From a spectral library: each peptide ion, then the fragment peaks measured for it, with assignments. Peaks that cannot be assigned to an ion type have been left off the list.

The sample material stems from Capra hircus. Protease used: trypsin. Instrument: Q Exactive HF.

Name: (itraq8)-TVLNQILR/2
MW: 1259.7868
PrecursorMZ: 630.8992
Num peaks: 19
101.071 19 imm(Q)
112.087 11 imm(R-NH3)
158.093 17 y1-NH3
175.119 100 y1
271.177 18 y2-NH3
288.204 23 y2
305.211 17 intact tag
356.191 38 LNQ internal
401.293 14 y3
406.256 47 b1
505.327 44 b2
529.350 10 y4
618.410 17 b3
621.892 13 p-H2O++
643.388 24 y5
732.447 21 b4
756.471 41 y6
855.535 54 y7
860.505 39 b5
Probability: 0.99

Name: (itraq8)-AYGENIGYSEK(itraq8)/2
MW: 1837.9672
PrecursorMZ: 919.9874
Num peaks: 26
136.076 17 imm(Y)
301.114 6 GEN internal
348.250 10 a1
376.246 100 b1
451.314 25 y1
464.179 4 YGEN internal
511.314 16 a2
539.308 23 b2
580.356 7 y2
596.332 15 b3
667.392 18 y3
697.379 9 a4
725.375 23 b4
811.420 9 a5
830.449 7 y4
839.417 54 b5
887.474 18 y5
924.508 8 a6
952.500 17 b6
1000.560 4 y6
1009.522 18 b7
1114.615 3 y7
1144.588 7 a8
1172.598 6 b8
1300.664 5 y9
1463.727 5 y10
Probability: 0.99

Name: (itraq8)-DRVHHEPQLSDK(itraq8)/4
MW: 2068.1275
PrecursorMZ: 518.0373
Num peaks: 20
101.071 15 imm(Q)
102.055 16 imm(E)
110.071 100 imm(H)
198.124 16 PQ-CO internal
226.119 33 PQ internal
305.210 12 intact tag
317.178 13 b5+++
392.547 42 b7+++
392.879 54 b7+++ M+1
398.217 21 b4-NH3++
406.735 59 b4++
420.237 18 b1
451.314 41 y1
475.266 44 b5++
539.788 83 b6++
566.340 20 y2
588.310 16 b7++
652.345 18 b8++
653.369 25 y3
812.469 37 b4
Probability: 0.99